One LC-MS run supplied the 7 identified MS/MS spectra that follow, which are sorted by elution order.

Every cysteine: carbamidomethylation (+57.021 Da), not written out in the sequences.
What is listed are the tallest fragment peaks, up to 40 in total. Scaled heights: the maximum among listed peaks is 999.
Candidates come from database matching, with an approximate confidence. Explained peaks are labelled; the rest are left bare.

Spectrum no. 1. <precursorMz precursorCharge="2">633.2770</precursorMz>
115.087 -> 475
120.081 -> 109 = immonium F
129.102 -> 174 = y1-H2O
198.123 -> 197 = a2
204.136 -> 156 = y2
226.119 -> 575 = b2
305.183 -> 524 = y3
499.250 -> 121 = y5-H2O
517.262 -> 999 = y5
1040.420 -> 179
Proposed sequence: PQNDFM[Oxidation]PDTGK (0.90)
Chemical formula: C53H80N14O20S
Protein: Pyruvate carboxylase (pyc, Q9KWU4)
Specificity: one end was not made by the enzyme
Order not shown by the fragments: P1-Q2, N3-M6, P7-D8, G10-K11

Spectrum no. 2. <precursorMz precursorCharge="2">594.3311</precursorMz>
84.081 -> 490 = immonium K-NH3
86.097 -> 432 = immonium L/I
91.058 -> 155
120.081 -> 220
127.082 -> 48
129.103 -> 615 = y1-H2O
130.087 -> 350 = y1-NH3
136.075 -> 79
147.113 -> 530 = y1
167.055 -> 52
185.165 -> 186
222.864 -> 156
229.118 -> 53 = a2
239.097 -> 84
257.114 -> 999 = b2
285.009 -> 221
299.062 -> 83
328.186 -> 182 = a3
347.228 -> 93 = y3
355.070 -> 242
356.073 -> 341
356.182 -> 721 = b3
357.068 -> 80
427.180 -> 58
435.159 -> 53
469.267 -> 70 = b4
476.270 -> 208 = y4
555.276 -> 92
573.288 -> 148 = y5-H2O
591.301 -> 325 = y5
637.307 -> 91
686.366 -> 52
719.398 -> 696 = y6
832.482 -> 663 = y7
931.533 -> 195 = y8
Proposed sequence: [Formyl]-EVVIKDESIK (0.85)
Chemical formula: C52H90N12O19
Protein: Pyruvate carboxylase (pyc, Q9KWU4)
Order not shown by the fragments: E1-V2, S8-I9

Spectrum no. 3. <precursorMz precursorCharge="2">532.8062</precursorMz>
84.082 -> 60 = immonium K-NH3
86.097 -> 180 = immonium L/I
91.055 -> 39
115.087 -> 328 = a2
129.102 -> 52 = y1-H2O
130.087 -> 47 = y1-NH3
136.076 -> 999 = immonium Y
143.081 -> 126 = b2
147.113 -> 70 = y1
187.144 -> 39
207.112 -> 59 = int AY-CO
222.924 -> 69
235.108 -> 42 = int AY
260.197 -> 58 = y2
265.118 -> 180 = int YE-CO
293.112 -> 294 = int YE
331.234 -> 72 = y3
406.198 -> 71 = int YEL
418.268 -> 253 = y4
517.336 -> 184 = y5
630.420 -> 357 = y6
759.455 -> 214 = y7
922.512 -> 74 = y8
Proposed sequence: AAYELVSALK (0.99)
Chemical formula: C49H81N11O15
Protein: Pyruvate carboxylase (pyc, Q9KWU4)
Specificity: one end was not made by the enzyme
Order not shown by the fragments: none

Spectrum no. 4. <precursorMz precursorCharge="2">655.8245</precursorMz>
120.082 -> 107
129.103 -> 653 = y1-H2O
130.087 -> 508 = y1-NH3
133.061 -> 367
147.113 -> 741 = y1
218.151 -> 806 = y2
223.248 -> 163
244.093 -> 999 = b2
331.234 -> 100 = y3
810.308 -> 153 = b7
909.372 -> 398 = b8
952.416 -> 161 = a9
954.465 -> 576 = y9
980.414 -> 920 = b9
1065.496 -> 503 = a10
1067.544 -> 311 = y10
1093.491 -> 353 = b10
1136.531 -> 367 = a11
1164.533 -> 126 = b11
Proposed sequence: DQICEAAVALAK with a sodium ion in place of a proton (+21.982 Da); the site is not settled (0.90)
Protein: Pyruvate carboxylase (pyc, Q9KWU4)

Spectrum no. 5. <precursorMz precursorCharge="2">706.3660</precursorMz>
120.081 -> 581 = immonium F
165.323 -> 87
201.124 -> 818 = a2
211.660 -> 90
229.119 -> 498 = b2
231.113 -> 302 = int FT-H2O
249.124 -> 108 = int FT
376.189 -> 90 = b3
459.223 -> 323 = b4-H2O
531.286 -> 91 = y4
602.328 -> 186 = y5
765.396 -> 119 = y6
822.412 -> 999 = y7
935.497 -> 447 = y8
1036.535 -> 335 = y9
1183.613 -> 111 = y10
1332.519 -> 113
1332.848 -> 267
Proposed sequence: DIFTIGYAIQS[Formyl]R (0.85)
Chemical formula: C64H98N16O20
Protein: Pyruvate carboxylase (pyc, Q9KWU4)
Order not shown by the fragments: D1-I2, I9-R12

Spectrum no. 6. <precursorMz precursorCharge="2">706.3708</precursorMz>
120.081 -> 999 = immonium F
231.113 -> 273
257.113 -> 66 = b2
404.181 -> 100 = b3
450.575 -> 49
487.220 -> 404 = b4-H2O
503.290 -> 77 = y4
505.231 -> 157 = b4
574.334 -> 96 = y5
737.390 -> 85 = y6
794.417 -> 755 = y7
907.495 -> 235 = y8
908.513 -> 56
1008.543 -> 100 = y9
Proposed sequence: [Formyl]-DIFTIGYAIQSR (0.90)
Chemical formula: C64H98N16O20
Protein: Pyruvate carboxylase (pyc, Q9KWU4)
Order not shown by the fragments: D1-I2, I9-R12

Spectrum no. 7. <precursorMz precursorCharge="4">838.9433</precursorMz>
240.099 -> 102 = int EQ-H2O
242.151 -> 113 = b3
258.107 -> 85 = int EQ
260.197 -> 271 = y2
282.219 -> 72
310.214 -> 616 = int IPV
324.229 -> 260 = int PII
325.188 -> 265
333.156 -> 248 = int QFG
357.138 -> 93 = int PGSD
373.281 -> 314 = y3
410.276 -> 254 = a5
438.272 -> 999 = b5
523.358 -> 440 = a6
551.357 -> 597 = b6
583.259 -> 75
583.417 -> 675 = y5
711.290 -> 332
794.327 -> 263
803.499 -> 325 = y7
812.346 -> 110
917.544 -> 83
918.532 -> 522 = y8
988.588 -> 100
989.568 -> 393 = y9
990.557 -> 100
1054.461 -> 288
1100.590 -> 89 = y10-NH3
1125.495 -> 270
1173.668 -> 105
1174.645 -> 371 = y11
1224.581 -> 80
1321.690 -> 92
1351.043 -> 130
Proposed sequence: AGIPVIPGSDGPAETLEAVEQFGQAN[Deamidated]GYPIIIK (0.90)
Chemical formula: C152H238N36O49
Protein: Pyruvate carboxylase (pyc, Q9KWU4)
Order not shown by the fragments: A1-I3, P4-V5, P7-F22, G23-Q24, G27-Y28, P29-I30, I32-K33

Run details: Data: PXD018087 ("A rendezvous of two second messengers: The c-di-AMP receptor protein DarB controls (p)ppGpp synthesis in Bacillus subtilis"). Sample source (organism): Bacillus subtilis subsp. subtilis str. 168. Sample details: strain: 168; material: affinity pull-down eluate; extract: SDS-PAGE gel band, in-gel trypsin digest. Protein cleavage by trypsin. The data were collected using HCD fragmentation.